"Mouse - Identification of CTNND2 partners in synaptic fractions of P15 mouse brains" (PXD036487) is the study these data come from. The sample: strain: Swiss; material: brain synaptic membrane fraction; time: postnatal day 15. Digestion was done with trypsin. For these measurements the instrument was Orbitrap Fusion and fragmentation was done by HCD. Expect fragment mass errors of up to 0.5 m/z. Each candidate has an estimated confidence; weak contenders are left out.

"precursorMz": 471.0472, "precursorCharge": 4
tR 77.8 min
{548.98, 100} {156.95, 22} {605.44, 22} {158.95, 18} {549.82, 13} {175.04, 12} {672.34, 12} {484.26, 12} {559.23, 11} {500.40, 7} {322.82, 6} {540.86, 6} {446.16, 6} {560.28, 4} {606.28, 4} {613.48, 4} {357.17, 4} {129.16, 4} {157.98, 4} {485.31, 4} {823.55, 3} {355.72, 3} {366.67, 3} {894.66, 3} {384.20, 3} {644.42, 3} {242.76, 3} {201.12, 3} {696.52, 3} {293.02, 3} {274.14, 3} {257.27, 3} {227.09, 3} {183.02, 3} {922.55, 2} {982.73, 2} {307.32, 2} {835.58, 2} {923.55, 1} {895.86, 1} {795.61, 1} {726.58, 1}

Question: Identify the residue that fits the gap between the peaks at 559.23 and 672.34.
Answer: Gap of 113.11 observed, consistent with residue mass 113.08 for leucine or isoleucine (L/I).

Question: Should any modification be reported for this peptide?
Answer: No, none to report.

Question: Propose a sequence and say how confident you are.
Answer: TTKDIILPFRVIPLVR - firm, 99%

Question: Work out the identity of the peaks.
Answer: 156.95 [y1-H2O+ or b3-H2O++] | 175.04 [y1+] | 242.76 [y4++] | 274.14 [y2+] | 446.16 [b4+] | 484.26 [y4+] | 485.31 [y4+ M+1] | 500.40 [y8++] | 548.98 [y9++] | 559.23 [b5+] | 560.28 [b5+ M+1] | 605.44 [y10++] | 672.34 [b6+] | 696.52 [y6+]

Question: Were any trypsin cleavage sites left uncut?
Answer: Yes; the enzyme missed 2, after K3 and R10.